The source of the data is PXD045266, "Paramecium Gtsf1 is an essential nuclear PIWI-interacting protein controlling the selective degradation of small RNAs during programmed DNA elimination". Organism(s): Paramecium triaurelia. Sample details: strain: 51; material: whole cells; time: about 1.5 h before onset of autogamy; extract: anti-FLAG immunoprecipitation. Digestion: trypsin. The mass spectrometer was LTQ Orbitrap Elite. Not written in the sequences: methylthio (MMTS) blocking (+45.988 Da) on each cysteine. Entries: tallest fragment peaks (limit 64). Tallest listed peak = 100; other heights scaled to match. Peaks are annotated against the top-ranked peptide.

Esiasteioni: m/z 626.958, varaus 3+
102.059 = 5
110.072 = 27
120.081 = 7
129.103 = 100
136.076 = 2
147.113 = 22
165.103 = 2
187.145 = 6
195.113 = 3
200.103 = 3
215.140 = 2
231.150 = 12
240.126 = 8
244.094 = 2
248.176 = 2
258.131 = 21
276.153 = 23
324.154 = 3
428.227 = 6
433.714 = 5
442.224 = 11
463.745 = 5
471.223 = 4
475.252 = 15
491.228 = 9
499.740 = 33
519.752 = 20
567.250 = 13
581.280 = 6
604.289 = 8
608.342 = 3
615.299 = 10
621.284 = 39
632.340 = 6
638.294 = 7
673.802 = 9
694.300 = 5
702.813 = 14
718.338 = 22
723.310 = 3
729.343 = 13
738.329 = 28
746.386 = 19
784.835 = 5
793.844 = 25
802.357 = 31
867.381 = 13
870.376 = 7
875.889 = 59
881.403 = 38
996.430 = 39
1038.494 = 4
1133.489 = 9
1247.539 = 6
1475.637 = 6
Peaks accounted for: 147.113 is y1, 276.153 is y2, 475.252 is y4, 604.289 is y5, 718.338 is y6, 881.403 is y7, 996.430 is y8, 1133.489 is y9, 567.250 is y9^2, 1247.539 is y10, 673.802 is y11^2, 875.889 is y14^2, 632.340 is b5, 746.386 is b6, 442.224 is b7^2, 499.740 is b8^2, 638.294 is b10^2, 702.813 is b11^2, 738.329 is b12^2, 802.357 is b13^2, 129.103 is y1-H2O, 867.381 is y14-NH3^2, 258.131 is b4-H2O^2, 433.714 is b7-NH3^2, 491.228 is b8-NH3^2, 694.300 is b11-NH3^2, 793.844 is b13-NH3^2, 248.176 is a2, 621.284 is prec-NH3^3, 200.103 is int(AQ), 244.094 is int(NE), 471.223 is int(QEVN), 110.072 is imm. H, 120.081 is imm. F, 136.076 is imm. Y
Candidate sequences:
1. KFQEVNHDYNEAQEK (99%)
Chemical formula: C81H119N23O29 | Share of listed intensity explained: 84% | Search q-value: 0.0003 | From protein: Uncharacterized protein (POCTA_138.1.T0130405, A0A8S1SQT1) | Order taken from the database: F2-E4